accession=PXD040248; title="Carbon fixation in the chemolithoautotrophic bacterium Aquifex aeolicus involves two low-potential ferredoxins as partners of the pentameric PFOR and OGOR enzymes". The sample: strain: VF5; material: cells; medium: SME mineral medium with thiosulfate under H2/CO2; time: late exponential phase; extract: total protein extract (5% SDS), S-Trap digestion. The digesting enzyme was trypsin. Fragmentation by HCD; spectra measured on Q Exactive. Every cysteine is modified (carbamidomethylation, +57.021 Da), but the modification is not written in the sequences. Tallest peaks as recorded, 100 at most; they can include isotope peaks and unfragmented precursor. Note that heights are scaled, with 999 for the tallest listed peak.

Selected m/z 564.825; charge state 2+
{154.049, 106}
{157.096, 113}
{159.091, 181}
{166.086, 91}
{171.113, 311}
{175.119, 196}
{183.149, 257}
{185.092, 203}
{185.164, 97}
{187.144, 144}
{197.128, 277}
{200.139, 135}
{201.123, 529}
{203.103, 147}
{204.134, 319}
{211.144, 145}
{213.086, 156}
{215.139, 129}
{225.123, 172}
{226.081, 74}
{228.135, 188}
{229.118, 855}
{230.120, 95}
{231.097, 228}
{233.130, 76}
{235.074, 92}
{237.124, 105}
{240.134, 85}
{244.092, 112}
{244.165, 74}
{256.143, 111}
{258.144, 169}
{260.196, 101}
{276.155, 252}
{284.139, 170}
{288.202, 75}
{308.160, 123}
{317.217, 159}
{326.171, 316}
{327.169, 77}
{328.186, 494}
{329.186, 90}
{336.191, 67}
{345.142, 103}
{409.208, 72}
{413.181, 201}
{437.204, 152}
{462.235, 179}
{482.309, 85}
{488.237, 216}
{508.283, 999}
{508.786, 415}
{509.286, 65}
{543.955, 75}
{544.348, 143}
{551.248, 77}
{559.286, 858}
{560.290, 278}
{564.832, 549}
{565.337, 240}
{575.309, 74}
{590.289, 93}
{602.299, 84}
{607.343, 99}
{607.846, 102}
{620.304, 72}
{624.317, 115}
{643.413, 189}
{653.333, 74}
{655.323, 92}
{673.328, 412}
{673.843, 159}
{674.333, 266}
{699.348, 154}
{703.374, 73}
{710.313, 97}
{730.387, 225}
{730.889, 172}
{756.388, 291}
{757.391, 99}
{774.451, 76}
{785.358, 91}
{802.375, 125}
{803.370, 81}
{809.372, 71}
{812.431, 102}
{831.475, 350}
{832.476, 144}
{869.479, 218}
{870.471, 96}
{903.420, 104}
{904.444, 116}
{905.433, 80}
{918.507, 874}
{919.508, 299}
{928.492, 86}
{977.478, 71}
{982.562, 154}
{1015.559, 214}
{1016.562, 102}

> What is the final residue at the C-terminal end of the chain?
Lysine, K.

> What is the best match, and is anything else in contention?
LPSGMVNILGK
Confidence: 0.99

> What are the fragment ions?
183.149: a2; 204.134: y2; 211.144: b2; 317.217: y3; 508.283: y10^2+; 508.786: y10^2+ isotope; 509.286: y10^2+ 2nd isotope; 544.348: y5; 643.413: y6; 699.348: b7; 774.451: y7; 812.431: b8; 831.475: y8; 832.476: y8 isotope; 918.507: y9; 919.508: y9 isotope; 1015.559: y10; 1016.562: y10 isotope

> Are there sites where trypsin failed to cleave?
There are none.

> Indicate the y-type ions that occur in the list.
y2, y3, y5, y6, y7, y8, y9 and y10.